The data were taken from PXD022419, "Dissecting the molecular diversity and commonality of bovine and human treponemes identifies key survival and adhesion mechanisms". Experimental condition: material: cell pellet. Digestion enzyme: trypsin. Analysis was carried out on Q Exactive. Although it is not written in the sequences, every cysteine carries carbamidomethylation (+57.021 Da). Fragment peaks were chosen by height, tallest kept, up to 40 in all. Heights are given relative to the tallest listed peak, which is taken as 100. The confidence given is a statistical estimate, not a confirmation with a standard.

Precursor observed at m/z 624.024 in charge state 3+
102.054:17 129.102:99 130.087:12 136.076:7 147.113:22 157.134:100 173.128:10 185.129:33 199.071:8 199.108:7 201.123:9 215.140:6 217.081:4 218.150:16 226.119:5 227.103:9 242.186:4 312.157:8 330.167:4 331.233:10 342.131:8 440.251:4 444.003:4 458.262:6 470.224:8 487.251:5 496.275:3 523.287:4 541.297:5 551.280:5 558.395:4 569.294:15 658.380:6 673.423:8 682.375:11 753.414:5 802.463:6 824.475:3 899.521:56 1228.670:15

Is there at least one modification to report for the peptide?
None to report.

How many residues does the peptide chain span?
It has 17 residues.

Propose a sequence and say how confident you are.
ALESLKTVEPEDKVIAK
Confidence: 0.99

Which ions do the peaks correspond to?
102.054,imm. E
129.102,y1-H2O
130.087,y1-NH3
147.113,y1
157.134,a2
185.129,b2
199.071,int. ES-H2O
199.108,int. EP-CO
201.123,y2-NH3
217.081,int. ES
218.150,y2
227.103,int. EP
242.186,int. LK
312.157,int. LES-H2O
330.167,int. LES
331.233,y3
342.131,int. PED
458.262,int. ESLK
470.224,int. PEDK
496.275,b5-H2O
558.395,y5
569.294,int. PEDKV
673.423,y6
682.375,int. PEDKVI
802.463,y7
824.475,b8-H2O
899.521,y8
1228.670,y11

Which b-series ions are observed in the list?
b2.